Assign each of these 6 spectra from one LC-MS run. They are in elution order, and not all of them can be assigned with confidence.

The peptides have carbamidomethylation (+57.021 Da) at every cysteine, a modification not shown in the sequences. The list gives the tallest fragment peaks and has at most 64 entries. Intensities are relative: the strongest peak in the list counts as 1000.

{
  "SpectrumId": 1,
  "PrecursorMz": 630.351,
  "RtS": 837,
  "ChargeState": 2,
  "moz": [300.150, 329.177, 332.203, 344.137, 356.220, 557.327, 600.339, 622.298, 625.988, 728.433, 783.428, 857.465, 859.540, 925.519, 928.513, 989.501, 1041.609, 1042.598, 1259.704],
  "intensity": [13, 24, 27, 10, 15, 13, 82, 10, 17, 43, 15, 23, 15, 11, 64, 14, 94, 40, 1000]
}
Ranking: {"FALAQ[Deamidated]KPEQVK": 0.99}
Modifications: deamidation on Q5; Share of listed intensity explained: 87%; Bond coverage: 5 of 10
Fragment ions:
b3 332.203
y5 600.339
y6 728.433
y7 857.465
y8 928.513
y9 1041.609
prec 1259.704

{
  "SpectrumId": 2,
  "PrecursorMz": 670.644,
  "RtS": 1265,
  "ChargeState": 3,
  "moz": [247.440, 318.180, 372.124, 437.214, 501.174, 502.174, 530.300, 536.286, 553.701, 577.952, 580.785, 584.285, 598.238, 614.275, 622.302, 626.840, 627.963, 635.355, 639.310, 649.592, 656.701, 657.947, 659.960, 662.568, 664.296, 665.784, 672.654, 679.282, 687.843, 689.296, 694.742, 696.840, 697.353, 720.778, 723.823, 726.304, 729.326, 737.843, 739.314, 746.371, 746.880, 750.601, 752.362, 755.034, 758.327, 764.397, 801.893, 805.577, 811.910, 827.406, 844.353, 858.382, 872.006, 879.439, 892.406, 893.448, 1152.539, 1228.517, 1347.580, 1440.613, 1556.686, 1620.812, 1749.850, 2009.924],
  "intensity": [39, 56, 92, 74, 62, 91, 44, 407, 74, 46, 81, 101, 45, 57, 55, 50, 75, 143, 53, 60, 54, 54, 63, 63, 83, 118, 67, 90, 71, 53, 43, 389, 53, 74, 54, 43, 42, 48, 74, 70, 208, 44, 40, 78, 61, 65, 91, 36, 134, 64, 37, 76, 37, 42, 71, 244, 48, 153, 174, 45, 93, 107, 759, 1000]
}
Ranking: {"EMEEVNKQ[Deamidated]QEEVVFDR": 0.35, "EMEEVNKQQ[Deamidated]EEVVFDR": 0.35, "EMEEVN[Deamidated]KQQEEVVFDR": 0.30}
Fragment ions for the leading candidate:
y5 2+ 318.180
b3-H2O 372.124
y3 437.214
b4-H2O 501.174
y4 536.286
y5 635.355
b11-H2O 2+ 679.282
y11-H2O 2+ 687.843
y11 2+ 696.840
b12-NH3 2+ 729.326
y12 2+ 746.371
y6 764.397
y13-H2O 2+ 801.893
y7 893.448
b10-H2O 1228.517
b13-NH3 1556.686
y13 1620.812
y14 1749.850
prec 2009.924

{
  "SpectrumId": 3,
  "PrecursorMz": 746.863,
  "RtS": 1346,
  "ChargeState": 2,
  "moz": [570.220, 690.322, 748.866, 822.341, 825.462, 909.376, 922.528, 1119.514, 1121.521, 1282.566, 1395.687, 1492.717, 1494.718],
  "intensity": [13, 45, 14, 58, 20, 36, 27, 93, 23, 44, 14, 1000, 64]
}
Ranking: {"YGSFDPPAYPIHK picked at isotope +1": 0.60, "anything else": 0.40}
Fragment ions:
b5 570.220
y7 825.462
y8 922.528

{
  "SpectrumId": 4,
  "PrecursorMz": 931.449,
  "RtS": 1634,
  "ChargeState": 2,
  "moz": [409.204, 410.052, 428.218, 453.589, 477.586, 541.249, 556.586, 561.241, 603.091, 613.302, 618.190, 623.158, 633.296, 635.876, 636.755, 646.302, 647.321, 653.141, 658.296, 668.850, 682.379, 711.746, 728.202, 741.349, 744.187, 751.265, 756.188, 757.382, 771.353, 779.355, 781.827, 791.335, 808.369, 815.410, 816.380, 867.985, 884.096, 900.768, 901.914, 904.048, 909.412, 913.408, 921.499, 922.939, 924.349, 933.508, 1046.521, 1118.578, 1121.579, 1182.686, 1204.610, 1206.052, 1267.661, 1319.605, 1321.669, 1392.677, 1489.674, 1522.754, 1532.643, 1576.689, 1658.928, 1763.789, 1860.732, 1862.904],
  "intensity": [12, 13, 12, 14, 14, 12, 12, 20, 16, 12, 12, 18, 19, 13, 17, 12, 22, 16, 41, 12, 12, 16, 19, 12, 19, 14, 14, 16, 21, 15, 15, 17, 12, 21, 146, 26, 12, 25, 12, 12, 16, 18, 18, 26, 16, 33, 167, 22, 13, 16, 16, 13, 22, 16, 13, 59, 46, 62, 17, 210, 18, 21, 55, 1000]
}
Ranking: no peptide assigned

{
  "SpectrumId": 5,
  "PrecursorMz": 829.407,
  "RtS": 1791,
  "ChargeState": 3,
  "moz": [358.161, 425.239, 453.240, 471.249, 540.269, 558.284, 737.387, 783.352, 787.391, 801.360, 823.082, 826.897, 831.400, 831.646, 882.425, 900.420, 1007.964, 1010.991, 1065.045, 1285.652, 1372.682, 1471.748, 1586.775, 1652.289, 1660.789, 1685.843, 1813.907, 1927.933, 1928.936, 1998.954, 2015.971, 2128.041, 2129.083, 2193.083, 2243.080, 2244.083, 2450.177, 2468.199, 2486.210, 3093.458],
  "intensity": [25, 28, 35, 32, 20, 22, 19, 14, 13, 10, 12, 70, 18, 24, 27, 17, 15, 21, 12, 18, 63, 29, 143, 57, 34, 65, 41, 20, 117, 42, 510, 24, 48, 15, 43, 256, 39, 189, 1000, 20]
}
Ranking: {"EIDISN[Deamidated]QVDVSNLRDPETDAVR": 0.80, "EIDISNQ[Deamidated]VDVSNLRDPETDAVR": 0.15}
From protein: Cytochrome b-c1 complex subunit Rieske, mitochondrial (AM587_10011233, W2M1B7)
Fragment ions for the leading candidate:
b3 358.161
b4-H2O 453.240
b4 471.249
b5-H2O 540.269
b5 558.284
b7-H2O 783.352
y7 787.391
b7 801.360
b8-H2O 882.425
b8 900.420
y19 2+ 1065.045
y11 1285.652
y12 1372.682
y13 1471.748
y14 1586.775
y15 1685.843
y16 1813.907
y17 1928.936
y18-NH3 1998.954
y18 2015.971
y19 2129.083
y20 2244.083
prec 2486.210

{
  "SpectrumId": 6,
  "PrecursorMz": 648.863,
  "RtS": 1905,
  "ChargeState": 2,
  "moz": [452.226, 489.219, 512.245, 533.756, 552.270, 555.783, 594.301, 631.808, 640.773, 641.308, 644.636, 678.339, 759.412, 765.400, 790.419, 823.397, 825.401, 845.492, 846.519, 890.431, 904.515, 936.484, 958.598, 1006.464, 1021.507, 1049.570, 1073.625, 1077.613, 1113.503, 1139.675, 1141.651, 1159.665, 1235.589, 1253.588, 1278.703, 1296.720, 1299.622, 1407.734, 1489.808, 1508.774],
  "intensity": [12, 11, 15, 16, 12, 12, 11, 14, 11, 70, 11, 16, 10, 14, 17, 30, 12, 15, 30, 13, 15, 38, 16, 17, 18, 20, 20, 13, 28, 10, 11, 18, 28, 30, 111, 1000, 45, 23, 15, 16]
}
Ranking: {"HSNILEEILTK": 0.90}
Modifications: none; Share of listed intensity explained: 63%; Bond coverage: 6 of 10; From protein: ATP synthase subunit alpha (atp1, A0A222AK68)
Fragment ions:
b4 452.226
b7 823.397
y7 845.492
b8 936.484
y8 958.598
b9 1049.570
y10-H2O 1141.651
y10 1159.665
prec 1296.720

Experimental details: The material is from Phytophthora nicotianae. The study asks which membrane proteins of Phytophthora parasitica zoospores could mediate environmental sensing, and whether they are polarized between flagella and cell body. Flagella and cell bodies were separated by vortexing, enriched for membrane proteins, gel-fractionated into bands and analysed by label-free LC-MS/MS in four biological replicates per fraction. Conditions of this sample: material: zoospore flagella membrane fraction; time: zoospore stage; medium: V8 liquid medium, then 2% water agar for 7 days, zoospores released in water; extract: membrane-enriched (Mem-PER), SDS-PAGE gel band in-gel tryptic digest. Digestion protease: trypsin. Which instrument? timsTOF Pro.